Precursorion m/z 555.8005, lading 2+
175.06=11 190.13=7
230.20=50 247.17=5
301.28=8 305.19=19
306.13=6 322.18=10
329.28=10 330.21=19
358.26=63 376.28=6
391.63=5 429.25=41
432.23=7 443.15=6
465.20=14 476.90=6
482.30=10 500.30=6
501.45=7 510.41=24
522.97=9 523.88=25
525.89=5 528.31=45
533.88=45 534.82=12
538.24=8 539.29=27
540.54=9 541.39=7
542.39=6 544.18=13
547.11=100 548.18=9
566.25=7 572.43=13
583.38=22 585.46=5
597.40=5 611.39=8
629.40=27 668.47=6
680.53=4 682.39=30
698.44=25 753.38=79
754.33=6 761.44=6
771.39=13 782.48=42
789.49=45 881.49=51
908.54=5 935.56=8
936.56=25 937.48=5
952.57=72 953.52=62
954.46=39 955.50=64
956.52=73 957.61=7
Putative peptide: [+229.1629]-QAVTC[+57.0215]FR [99%]
Molecular formula: C45[13C]4H80N13[15N]O13S; Calculated mass: 1109.5855 Da; Species: Mus musculus; Neutral mass: 1109.586 Da
Peak annotations: 175.06 [y(1)], 305.19 [y(2)-NH3], 322.18 [y(2)], 330.21 [a(1)], 358.26 [b(1)], 429.25 [b(2)], 465.20 [y(3)-NH3], 482.30 [y(3)], 500.30 [a(3)], 510.41 [b(3)-H2O], 528.31 [b(3)], 547.11 [parent-H2O^2+], 566.25 [y(4)-NH3], 583.38 [y(4)], 611.39 [b(4)-H2O], 629.40 [b(4)], 682.39 [y(5)], 753.38 [y(6)], 754.33 [y(6) iso1], 761.44 [a(5)], 771.39 [b(5)-H2O], 789.49 [b(5)], 908.54 [a(6)], 936.56 [b(6)], 937.48 [b(6) iso1]

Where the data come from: The biological material was derived from Mus musculus. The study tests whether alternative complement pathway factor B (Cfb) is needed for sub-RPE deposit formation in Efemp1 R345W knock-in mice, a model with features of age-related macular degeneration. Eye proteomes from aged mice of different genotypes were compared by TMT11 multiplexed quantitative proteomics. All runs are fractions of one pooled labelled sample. The protease used was trypsin. Tandem mass spectra were obtained on Orbitrap Fusion Lumos by means of CID fragmentation. Expect fragment mass errors of up to 0.5 m/z.